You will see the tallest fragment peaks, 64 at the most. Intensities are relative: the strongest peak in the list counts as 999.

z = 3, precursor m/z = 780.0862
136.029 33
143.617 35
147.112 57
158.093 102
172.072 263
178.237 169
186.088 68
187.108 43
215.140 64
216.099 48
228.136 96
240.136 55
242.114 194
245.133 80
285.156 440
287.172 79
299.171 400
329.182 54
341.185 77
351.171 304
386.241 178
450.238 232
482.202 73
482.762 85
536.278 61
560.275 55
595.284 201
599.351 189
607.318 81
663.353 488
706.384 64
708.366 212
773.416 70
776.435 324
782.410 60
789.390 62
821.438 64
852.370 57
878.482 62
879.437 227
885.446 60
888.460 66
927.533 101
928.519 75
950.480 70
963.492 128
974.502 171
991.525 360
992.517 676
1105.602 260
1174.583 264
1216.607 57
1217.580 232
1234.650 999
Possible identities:
1. NGLLTDHQLLEINTINVVGM(ox)K - 0.99
Chemical formula: C101H172N28O33S
Error: +0.2 ppm
Bonds covered: 12 of 20
Protein: Syntenin-1-like (LOC113504658, A0A7E5WQ52)
Position in protein: 231-251
Neutral mass: 2337.237 Da
Order not fixed by the main ion series: N1-G2, L4-Q8, N13-T14, N16-V17, G19-M20
Annotation:
- y1 +K, 147.112
- y3 +GM(ox), 351.171
- y4 +V, 450.238
- y6 +NV, 663.353
- y7 +I, 776.435
- y9 +NT, 991.525
- b2 +NG, 172.072
- b3 +L, 285.156
- b8, 879.437
- b9 +L, 992.517
- b10 +L, 1105.602
- b11 +E, 1234.650
- y3-CH4SO, 287.172
- y4-CH4SO, 386.241
- y6-CH4SO, 599.351
- y9-CH4SO, 927.533
- b9-H2O, 974.502
- internal-LT, 215.140
- internal-NT, 216.099
- internal-IN, 228.136
- internal-INT, 329.182
- internal-TDHQ, 482.202

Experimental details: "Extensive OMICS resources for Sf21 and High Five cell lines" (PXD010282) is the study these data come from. Species in the dataset: Spodoptera frugiperda and Trichoplusia ni. Sample details: strain: High Five; material: cells; extract: tryptic peptides, high pH reversed-phase prefractionated; method: MaxQuant Andromeda peak list, HCD FTMS. Digestion of the proteins employed trypsin. Where isotope peaks gave a fragment's charge, it was converted to its singly charged m/z.